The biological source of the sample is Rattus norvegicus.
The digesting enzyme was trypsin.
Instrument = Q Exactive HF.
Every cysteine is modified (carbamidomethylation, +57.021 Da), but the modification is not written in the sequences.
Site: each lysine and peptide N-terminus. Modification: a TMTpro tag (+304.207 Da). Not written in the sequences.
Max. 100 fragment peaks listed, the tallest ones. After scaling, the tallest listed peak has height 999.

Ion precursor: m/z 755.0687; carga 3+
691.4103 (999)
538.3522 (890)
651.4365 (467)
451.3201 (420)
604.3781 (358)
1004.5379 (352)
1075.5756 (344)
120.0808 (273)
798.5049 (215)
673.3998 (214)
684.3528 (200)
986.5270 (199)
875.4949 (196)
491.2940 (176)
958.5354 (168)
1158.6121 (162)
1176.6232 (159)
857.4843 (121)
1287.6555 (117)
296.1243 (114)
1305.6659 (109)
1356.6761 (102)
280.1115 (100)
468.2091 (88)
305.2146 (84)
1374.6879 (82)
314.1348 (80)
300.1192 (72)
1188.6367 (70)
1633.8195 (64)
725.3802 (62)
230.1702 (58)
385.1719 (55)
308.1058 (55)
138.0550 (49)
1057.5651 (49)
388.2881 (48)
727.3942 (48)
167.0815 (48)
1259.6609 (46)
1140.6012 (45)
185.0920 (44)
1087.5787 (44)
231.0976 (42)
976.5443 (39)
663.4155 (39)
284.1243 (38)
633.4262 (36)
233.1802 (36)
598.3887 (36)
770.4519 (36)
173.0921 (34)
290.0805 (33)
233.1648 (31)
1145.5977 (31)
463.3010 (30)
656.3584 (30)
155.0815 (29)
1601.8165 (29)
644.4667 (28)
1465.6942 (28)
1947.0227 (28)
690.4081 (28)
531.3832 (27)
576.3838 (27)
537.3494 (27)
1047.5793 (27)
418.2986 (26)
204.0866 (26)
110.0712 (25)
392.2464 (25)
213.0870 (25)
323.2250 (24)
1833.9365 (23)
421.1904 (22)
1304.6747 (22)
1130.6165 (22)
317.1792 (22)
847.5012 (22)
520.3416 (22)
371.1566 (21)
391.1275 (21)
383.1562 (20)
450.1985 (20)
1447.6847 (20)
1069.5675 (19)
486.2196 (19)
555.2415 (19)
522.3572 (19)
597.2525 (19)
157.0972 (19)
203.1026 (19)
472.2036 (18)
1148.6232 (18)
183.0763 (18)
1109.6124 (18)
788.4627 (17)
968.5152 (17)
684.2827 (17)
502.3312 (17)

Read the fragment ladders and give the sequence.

Given a precursor m/z of 755.0687 and a charge of 3+, the neutral mass equals 2262.184 Da.

With water plus a proton (19.018) as the starting point, the y ladder from the C-terminus reads:
y1 451.3201: +432.3023 = K(+304.21)
y2 538.3522: +87.0321 = S
y3 651.4365: +113.0843 = L/I
y4 798.5049: +147.0684 = F
y5 958.5354: +160.0305 = C(+57.02)
y6 1087.5787: +129.0433 = E
y7 1188.6367: +101.0580 = T
y8 1259.6609: +71.0242 = A
MH+ - last y ion: 1003.53 = an open gap

b series, read from the N-terminus, starting from a proton (1.007):
b1 491.2940: +490.2867 = W with the terminal +304.21
b2 604.3781: +113.0841 = L/I
b3 691.4103: +87.0322 = S
b4 788.4627: +97.0524 = P
b5 875.4949: +87.0322 = S
b6 1004.5379: +129.0430 = E
b7 1075.5756: +71.0377 = A
b8 1176.6232: +101.0476 = T
b9 1305.6659: +129.0427 = E
b10 1465.6942: +160.0283 = C(+57.02)

So the match is WLSPSEATECFLSK, and its mass works out to 2262.185 Da. Note that the steps do not separate L from I.

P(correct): 0.99
Peak annotations:
  451.3201 y1
  538.3522 y2
  651.4365 y3
  798.5049 y4
  958.5354 y5
  1087.5787 y6
  1188.6367 y7
  1259.6609 y8
  491.2940 b1
  604.3781 b2
  691.4103 b3
  788.4627 b4
  875.4949 b5
  1004.5379 b6
  1075.5756 b7
  1176.6232 b8
  1305.6659 b9
  1465.6942 b10
  520.3416 y2-18
  633.4262 y3-18
  1069.5675 y6-18
  673.3998 b3-18
  770.4519 b4-18
  857.4843 b5-18
  986.5270 b6-18
  1057.5651 b7-18
  1158.6121 b8-18
  1287.6555 b9-18
  1447.6847 b10-18
  463.3010 a1
  576.3838 a2
  663.4155 a3
  847.5012 a5
  976.5443 a6
  1047.5793 a7
  1148.6232 a8
  155.0815 internal AT-18
  157.0972 internal SP-28
  167.0815 internal SP-18
  173.0921 internal AT
  185.0920 internal SP
  203.1026 internal TE-28
  213.0870 internal TE-18
  231.0976 internal TE
  280.1115 internal CF-28
  290.0805 internal EC
  296.1243 internal PSE-18
  308.1058 internal CF
  314.1348 internal PSE
  385.1719 internal PSEA
  391.1275 internal TEC
  421.1904 internal CFL
  486.2196 internal PSEAT
  120.0808 imm(F)
  305.2146 whole tag